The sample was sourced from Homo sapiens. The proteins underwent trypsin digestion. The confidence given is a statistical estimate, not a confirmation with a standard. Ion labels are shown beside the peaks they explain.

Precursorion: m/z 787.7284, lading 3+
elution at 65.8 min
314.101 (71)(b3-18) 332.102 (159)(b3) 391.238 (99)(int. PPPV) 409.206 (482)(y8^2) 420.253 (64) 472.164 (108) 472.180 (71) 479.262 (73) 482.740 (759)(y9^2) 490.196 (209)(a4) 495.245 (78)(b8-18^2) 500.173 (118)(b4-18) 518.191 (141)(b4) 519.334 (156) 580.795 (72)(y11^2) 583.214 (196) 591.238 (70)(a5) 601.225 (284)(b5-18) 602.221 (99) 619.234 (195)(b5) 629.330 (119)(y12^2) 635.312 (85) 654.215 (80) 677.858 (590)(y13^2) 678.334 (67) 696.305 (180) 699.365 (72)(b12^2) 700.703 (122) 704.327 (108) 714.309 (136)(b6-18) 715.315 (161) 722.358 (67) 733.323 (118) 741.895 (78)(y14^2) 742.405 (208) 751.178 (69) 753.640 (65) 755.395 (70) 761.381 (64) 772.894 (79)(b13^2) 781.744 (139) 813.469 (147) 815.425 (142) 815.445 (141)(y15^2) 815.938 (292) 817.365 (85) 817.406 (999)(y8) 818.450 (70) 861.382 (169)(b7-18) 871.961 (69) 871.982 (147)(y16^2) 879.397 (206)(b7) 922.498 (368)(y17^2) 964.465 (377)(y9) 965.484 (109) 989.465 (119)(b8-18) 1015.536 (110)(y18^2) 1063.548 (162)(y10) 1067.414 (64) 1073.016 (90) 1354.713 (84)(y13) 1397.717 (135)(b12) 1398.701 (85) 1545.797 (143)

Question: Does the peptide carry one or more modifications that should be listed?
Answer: Nope.

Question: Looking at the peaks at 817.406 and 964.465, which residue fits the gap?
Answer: Between the peaks lies a gap of 147.059, matching phenylalanine (F), for which the residue mass is 147.068.

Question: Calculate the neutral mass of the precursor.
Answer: Result 2360.163 Da; calc: (m/z − 1.00728) × 3.

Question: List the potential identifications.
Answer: EDSWTLFKPPPVFPVDNSSAK (99%)

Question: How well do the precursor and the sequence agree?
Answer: m/z calculated: 787.7302. Resulting error: -2.3 ppm.

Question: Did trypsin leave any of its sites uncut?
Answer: The peptide contains none.